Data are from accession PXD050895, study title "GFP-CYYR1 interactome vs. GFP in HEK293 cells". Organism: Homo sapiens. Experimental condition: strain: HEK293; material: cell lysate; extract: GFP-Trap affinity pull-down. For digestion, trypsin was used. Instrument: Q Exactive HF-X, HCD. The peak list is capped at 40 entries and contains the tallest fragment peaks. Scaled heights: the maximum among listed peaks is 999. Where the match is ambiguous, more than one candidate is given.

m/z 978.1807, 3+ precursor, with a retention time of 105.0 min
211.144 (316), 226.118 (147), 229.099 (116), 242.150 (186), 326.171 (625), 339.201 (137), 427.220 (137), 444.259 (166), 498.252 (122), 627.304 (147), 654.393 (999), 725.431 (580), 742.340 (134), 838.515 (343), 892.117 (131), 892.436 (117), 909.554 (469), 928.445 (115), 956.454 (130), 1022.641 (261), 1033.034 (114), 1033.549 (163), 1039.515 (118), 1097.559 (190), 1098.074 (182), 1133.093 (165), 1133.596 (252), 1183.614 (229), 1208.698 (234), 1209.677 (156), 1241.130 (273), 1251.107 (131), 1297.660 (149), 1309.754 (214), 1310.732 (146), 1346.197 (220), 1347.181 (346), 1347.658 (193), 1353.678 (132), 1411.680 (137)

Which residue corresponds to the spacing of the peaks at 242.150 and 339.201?
gap=97.051; residue=proline (P); residue mass=97.053

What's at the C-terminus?
Arginine, R.

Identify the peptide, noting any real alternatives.
AGLPLDTAETLDMASHTWLALAPLPTAR - 99%

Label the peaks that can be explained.
211.144 internal-LP, 242.150 b3, 326.171 internal-PLD, 339.201 b4, 427.220 internal-PLDT, 444.259 y4, 654.393 y6, 725.431 y7, 838.515 y8, 909.554 y9, 1022.641 y10, 1033.034 y19^2, 1097.559 y20^2, 1133.093 y21^2, 1133.596 y21^2 iso1, 1183.614 y22^2, 1208.698 y11, 1241.130 y23^2, 1297.660 y24^2, 1309.754 y12, 1346.197 y25^2

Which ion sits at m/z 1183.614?
The peak at m/z 1183.614 is the ion y22^2, which here means the last 22 residues (TAETLDMASHTWLALAPLPTAR), charge 2+.

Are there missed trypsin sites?
It has none.

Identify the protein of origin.
Kelch domain-containing protein 8B (KLHDC8B, Q8IXV7), residues 42 to 69.

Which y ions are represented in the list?
y4, y6, y7, y8, y9, y10, y11, y12, y19, y20, y21, y22, y23, y24 and y25.